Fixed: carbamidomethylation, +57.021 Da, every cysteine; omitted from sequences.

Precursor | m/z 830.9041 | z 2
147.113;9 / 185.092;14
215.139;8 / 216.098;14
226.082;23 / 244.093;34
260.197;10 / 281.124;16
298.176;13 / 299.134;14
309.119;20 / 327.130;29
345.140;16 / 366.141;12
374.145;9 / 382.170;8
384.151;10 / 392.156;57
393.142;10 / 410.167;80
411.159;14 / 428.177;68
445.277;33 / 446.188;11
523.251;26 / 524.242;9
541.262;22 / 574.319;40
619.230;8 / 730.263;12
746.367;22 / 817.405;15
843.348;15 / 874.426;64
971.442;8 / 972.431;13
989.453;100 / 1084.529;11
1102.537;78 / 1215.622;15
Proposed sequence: ENTTIIDGAGDEGQIK, 99%
Formula: C68H113N19O29
Intensity explained: 65%
From protein: Chaperonin GroEL (groEL, A0A177N0W5)
Neutral mass: 1659.794 Da
Ions assigned:
147.113 y1
215.139 TI internal
216.098 a2
226.082 b2-18
244.093 b2
260.197 y2
327.130 b3-18
345.140 b3
428.177 b4-18
445.277 y4
446.188 b4
541.262 b5-18
574.319 y5
746.367 y7
817.405 y8
874.426 y9
971.442 y10-18
972.431 y10-17
989.453 y10
1084.529 y11-18
1102.537 y11
1215.622 y12

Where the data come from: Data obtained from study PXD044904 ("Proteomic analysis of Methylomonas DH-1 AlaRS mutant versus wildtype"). The origin of the sample is Methylomonas sp. The sample: strain: DH-1; material: cells; medium: nitrate mineral salts medium with 20% methane. Enzyme: trypsin. The instrument in this experiment was Q Exactive Plus; ions were fragmented by HCD.